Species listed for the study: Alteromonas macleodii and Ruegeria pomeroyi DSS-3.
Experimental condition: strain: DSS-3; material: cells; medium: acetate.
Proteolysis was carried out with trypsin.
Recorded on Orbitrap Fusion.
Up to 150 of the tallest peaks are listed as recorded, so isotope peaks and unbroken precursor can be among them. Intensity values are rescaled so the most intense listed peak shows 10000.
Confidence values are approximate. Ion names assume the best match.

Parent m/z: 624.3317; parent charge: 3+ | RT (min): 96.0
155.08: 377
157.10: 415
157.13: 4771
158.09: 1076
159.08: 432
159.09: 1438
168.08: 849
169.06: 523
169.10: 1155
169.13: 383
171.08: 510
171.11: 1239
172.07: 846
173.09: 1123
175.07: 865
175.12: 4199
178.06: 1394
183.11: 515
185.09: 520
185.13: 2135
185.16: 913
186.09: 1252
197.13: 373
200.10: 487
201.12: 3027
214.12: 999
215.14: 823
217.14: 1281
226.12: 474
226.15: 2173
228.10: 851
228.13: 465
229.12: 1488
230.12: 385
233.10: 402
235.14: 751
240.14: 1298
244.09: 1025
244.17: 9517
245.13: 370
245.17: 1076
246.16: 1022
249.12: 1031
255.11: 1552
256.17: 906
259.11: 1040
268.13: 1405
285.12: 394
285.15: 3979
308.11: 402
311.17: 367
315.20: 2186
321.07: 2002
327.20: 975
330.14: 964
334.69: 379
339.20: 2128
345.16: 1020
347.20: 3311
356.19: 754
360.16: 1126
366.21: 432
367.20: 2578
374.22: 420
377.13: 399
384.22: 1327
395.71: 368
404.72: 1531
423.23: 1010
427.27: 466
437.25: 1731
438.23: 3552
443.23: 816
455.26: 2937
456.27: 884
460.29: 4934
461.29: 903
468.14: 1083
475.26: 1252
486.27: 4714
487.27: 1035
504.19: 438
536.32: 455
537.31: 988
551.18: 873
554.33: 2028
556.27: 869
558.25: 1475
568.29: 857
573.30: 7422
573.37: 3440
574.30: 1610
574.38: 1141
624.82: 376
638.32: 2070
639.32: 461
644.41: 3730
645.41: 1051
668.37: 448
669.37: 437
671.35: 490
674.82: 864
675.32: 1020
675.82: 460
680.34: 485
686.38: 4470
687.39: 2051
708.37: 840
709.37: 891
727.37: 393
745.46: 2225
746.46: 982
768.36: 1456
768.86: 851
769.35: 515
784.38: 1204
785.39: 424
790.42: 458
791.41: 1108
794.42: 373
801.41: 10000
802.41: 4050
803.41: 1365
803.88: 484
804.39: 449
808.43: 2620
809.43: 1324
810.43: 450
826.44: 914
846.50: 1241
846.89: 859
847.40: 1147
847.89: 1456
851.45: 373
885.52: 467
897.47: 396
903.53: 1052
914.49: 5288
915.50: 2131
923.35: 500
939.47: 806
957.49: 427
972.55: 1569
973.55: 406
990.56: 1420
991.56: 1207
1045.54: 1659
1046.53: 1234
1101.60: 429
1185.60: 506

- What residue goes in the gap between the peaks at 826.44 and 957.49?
  The spacing of 131.05 matches methionine (M), whose residue mass is 131.04.

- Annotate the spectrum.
  y8 at 801.41; y2 at 244.17; y6 at 573.30; y9 at 914.49; y5 at 486.27; y7 at 686.38; y8 M+1 at 802.41; b3 at 285.15; b5-NH3 at 438.23; internal LS at 201.12; b5 at 455.26; b9-H2O at 808.43; b4-NH3 at 367.20; y3 at 315.20; y2-H2O at 226.15; y9 M+1 at 915.50; y7 M+1 at 687.39; b6 at 554.33; b5-H2O at 437.25; y6 M+1 at 574.30; internal LD at 229.12; b3-NH3 at 268.13; y8 M+2 at 803.41; b4 at 384.22; b9-H2O M+1 at 809.43; internal ML-CO at 217.14; b2 at 186.09; internal VA at 171.11; y8-NH3 at 784.38; internal AP at 169.10; internal MLD at 360.16; a2 at 158.09; y2 M+1 at 245.17; internal SGN at 259.11; y5 M+1 at 487.27; internal VN at 214.12; b6-NH3 at 537.31; internal GVVA at 327.20; internal SGNA at 330.14; b9 at 826.44; internal GVV at 256.17; b5 M+1 at 456.27; y6-NH3 at 556.27; b2-H2O at 168.08; internal NG at 172.07; b8-NH3 at 708.37; b10-H2O at 939.47; b2-NH3 at 169.06; internal LS-H2O at 183.11; b12 at 1185.60; b6-H2O at 536.32; b9-H2O M+2 at 810.43; b7 at 668.37; internal GT at 159.08; b4-H2O at 366.21; b10 at 957.49; y8-NH3 M+1 at 785.39; internal GV at 157.10; internal TM at 233.10; y9-NH3 at 897.47; y7-H2O++ at 334.69; internal ML at 245.13

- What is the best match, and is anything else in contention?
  {"QGVVAVNGTMLDLSGNAPK": "very likely"}

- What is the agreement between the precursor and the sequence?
  Theoretical m/z = 624.3279, thus error = +6.1 ppm.

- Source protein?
  Metallo-beta-lactamase family protein (SPO2760, Q5LPT9, Ruegeria pomeroyi), residues 411 to 429.

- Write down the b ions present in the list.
  b2, b3, b4, b5, b6, b7, b9, b10 and b12.

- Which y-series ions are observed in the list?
  y2, y3, y5, y6, y7, y8 and y9.